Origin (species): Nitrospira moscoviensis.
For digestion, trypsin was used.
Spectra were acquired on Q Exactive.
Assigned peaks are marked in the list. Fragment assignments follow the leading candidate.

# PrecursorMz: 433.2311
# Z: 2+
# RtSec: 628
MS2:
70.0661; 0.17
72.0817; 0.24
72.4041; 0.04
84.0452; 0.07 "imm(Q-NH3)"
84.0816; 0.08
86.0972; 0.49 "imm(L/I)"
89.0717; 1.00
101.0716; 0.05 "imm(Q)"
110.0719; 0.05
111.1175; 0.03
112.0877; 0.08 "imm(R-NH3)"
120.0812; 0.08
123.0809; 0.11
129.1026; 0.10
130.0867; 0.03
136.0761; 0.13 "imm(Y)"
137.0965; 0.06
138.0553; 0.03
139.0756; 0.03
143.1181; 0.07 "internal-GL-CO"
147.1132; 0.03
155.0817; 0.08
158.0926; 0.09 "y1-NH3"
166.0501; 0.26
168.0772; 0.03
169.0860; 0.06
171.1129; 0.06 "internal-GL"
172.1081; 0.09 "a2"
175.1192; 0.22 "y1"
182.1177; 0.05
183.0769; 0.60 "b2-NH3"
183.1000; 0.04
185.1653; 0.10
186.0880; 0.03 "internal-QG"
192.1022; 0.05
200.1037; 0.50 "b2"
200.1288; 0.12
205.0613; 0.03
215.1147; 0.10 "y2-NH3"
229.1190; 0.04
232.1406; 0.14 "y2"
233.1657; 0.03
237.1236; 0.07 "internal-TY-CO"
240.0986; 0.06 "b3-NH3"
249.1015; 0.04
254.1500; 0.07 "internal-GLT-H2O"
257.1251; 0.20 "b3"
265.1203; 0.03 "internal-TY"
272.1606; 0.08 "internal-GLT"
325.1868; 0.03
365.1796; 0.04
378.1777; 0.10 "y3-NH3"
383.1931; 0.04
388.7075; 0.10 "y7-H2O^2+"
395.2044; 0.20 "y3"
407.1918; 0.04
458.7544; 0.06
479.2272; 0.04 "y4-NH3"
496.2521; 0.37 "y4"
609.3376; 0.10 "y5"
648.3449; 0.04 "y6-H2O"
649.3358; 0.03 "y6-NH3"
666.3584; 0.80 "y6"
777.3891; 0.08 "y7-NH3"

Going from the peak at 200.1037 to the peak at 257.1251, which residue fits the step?
The spacing comes out at 57.0214. That corresponds to glycine (G), residue mass 57.0215.

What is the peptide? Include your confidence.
{"AQGLTYGR": "very strong, 99%"}

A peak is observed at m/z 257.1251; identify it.
The peak at m/z 257.1251 is b3: the first 3 residues (AQG), charge 1+.

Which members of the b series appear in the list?
b2 and b3.

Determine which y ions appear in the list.
y1, y2, y3, y4, y5 and y6.